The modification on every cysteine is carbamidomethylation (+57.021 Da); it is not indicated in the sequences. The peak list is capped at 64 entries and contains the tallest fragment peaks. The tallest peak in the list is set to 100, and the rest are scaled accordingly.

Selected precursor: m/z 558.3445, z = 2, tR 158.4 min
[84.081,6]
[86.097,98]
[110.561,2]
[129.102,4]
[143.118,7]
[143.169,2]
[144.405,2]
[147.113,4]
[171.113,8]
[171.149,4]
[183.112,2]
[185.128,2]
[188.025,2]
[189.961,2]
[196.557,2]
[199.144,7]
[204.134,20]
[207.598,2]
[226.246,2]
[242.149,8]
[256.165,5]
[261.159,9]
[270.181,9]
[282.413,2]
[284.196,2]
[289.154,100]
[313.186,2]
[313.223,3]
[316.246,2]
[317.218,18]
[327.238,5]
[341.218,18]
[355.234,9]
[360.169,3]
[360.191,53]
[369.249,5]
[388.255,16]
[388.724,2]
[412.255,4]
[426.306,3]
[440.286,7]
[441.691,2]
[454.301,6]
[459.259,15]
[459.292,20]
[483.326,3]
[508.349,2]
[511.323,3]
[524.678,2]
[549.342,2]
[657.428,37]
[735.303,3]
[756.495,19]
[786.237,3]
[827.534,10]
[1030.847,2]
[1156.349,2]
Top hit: (+27.99)-FLAVVVAALGK (90%)
PTMs: formylation on the N-terminus | Formula: C54H90N12O13 | Matched intensity: 87% | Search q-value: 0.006 | Taxon: Sparus aurata | Observed mass: 1114.674 Da | Residues whose order the peaks leave open: F1-L2
What each peak is:
| m/z | ion |
|---|---|
| 84.08 | K-NH3 immonium |
| 86.10 | L/I immonium |
| 129.10 | y1-H2O |
| 143.12 | internal AV-CO |
| 147.11 | y1 |
| 171.11 | internal AV |
| 171.15 | internal VV-CO |
| 185.13 | internal LA |
| 199.14 | internal VV |
| 204.13 | y2 |
| 242.15 | internal VAA |
| 256.17 | internal AAL |
| 261.16 | a2 |
| 270.18 | internal AVV |
| 284.20 | internal LAV |
| 289.15 | b2 |
| 313.19 | internal AALG |
| 317.22 | y3 |
| 341.22 | internal VVAA |
| 355.23 | internal VAAL |
| 360.19 | b3 |
| 369.25 | internal AVVV |
| 388.26 | y4 |
| 459.26 | b4 |
| 459.29 | y5 |
| 549.34 | precursor-H2O²⁺ |
| 657.43 | y7 |
| 756.50 | y8 |
| 827.53 | y9 |

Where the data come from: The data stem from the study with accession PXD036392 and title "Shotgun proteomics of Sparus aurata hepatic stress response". The specimen is from Sparus aurata. The sample: material: liver; trial: net handling; time: 45 days. Cleavage enzyme: trypsin. The peptides were measured on Q Exactive.